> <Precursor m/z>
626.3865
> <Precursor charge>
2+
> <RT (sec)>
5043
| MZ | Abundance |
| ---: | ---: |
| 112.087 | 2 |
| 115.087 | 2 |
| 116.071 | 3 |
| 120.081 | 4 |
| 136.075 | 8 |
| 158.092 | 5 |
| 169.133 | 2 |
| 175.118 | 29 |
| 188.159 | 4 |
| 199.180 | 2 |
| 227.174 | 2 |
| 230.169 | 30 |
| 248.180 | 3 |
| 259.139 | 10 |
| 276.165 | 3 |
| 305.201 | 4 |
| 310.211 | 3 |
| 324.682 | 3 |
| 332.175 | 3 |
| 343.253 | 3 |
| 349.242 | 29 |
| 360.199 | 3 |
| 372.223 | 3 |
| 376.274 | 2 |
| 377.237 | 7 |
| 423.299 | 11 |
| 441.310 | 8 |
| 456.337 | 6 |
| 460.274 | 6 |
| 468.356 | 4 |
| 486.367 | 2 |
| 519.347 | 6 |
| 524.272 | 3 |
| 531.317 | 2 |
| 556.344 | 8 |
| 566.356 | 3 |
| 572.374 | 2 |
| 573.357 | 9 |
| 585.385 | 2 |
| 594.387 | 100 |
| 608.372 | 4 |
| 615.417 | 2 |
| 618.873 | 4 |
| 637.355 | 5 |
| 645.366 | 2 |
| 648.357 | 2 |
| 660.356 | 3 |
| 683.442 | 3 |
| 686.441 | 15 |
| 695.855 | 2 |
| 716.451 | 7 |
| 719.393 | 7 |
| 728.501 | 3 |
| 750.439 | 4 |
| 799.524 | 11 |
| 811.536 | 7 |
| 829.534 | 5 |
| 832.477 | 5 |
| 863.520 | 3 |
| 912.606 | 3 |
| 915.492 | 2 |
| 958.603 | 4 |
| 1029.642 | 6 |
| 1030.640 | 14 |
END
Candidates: {"[+229.1629]-FM[+15.9949]ILLLTR": "99%"}
Molecular formula: C56[13C]4H103N12[15N]O13S
Calculated mass: 1250.7624 Da
Precursor error: -3.1 ppm
Matched intensity: 64%
Bond coverage: 7 of 7
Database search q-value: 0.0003
Protein match: GTPase IMAP family member 4 (Gimap4, Q99JY3)
Protein positions: 148-155
Taxon: Mus musculus
Measured neutral mass: 1250.758 Da
Residues the ladder does not order: none
Peak annotations:
112.087: imm(R-17)
120.081: imm(F)
158.092: y1-17
175.118: y1
230.169: whole tag
259.139: y2-17
276.165: y2
349.242: a1
372.223: y3-17
377.237: b1
460.274: b2-64
524.272: b2
573.357: b3-64
594.387: precursor-64^2
615.417: y5
637.355: b3
686.441: b4-64
728.501: y6
750.439: b4
799.524: b5-64
811.536: y7-64
863.520: b5
912.606: b6-64
958.603: b6-18

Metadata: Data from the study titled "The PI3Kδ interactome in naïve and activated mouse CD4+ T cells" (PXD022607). The sample derives from Mus musculus. Protease for the digest: trypsin. Instrument: Q Exactive Plus, HCD.